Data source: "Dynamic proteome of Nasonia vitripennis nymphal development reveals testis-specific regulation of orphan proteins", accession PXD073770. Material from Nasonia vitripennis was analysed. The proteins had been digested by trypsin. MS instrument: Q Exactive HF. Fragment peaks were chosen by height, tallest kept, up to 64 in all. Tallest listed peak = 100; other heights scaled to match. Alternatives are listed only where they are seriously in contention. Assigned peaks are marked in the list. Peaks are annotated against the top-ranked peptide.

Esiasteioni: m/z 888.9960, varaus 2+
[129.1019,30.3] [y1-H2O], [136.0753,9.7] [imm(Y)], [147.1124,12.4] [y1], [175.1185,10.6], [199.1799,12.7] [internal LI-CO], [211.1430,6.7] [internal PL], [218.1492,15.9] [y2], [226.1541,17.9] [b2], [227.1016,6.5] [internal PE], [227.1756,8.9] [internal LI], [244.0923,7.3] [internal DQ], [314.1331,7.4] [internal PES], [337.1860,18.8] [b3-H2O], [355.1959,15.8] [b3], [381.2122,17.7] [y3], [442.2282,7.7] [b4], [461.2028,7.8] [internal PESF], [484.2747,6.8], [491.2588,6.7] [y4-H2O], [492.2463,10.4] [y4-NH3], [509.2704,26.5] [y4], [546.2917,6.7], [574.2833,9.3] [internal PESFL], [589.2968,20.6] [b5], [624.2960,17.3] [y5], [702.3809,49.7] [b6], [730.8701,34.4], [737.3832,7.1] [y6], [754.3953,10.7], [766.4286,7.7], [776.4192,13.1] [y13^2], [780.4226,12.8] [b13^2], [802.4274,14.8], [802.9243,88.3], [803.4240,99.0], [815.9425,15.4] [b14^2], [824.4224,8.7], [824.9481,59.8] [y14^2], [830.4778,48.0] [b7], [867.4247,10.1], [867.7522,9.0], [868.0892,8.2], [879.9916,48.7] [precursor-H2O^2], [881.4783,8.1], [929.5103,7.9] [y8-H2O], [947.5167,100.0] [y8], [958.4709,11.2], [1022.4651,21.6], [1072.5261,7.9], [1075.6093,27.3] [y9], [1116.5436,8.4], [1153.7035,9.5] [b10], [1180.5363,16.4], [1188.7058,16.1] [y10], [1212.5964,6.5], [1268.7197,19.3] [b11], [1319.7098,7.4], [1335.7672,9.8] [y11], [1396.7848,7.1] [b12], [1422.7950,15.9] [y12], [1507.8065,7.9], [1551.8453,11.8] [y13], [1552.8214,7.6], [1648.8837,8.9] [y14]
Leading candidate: KPESFLKPLIDQYAK (confidence 99%)
PTMs: none
Calculated monoisotopic mass: 1775.9822 Da
Explained intensity: 65%
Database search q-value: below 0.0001